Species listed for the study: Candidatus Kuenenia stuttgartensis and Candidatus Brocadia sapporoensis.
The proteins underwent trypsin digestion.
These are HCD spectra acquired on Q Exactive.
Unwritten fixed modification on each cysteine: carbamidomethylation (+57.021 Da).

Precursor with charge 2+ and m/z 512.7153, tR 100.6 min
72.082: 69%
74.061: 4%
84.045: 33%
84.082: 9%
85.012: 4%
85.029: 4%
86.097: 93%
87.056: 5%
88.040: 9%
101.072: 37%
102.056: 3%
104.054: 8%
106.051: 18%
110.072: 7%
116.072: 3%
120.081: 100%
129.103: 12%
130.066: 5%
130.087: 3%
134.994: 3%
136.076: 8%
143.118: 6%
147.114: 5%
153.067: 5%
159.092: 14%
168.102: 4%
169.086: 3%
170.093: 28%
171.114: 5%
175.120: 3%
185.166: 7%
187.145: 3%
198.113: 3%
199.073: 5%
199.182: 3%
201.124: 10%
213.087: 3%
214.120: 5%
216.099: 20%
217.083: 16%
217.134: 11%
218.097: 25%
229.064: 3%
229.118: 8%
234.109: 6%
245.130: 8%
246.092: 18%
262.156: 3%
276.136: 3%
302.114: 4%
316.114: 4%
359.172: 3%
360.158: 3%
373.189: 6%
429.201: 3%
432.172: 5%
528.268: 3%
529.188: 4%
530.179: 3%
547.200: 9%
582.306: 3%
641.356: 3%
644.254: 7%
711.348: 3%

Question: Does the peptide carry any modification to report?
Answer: Negative.

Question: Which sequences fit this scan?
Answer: NMWDPFQS - 0.99

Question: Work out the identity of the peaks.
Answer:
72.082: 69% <none>
74.061: 4% <none>
84.045: 33% <imm(Q-NH3)>
84.082: 9% <none>
85.012: 4% <none>
85.029: 4% <none>
86.097: 93% <none>
87.056: 5% <a1>
88.040: 9% <y1-H2O>
101.072: 37% <imm(Q)>
102.056: 3% <none>
104.054: 8% <imm(M)>
106.051: 18% <y1>
110.072: 7% <none>
116.072: 3% <none>
120.081: 100% <imm(F)>
129.103: 12% <none>
130.066: 5% <none>
130.087: 3% <none>
134.994: 3% <none>
136.076: 8% <none>
143.118: 6% <none>
147.114: 5% <none>
153.067: 5% <none>
159.092: 14% <imm(W)>
168.102: 4% <none>
169.086: 3% <none>
170.093: 28% <none>
171.114: 5% <none>
175.120: 3% <none>
185.166: 7% <none>
187.145: 3% <none>
198.113: 3% <none>
199.073: 5% <none>
199.182: 3% <none>
201.124: 10% <none>
213.087: 3% <none>
214.120: 5% <none>
216.099: 20% <y2-H2O>
217.083: 16% <y2-NH3>
217.134: 11% <none>
218.097: 25% <a2>
229.064: 3% <b2-NH3>
229.118: 8% <none>
234.109: 6% <y2>
245.130: 8% <none>
246.092: 18% <b2>
262.156: 3% <none>
276.136: 3% <none>
302.114: 4% <none>
316.114: 4% <none>
359.172: 3% <none>
360.158: 3% <DPF internal>
373.189: 6% <PFQ internal>
429.201: 3% <none>
432.172: 5% <b3>
528.268: 3% <none>
529.188: 4% <b4-H2O>
530.179: 3% <b4-NH3>
547.200: 9% <b4>
582.306: 3% <none>
641.356: 3% <none>
644.254: 7% <b5>
711.348: 3% <none>

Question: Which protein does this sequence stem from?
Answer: Small soluble cyt c (naxL, Q1Q7P4, Kuenenia stuttgartiensis), residues 34 to 41.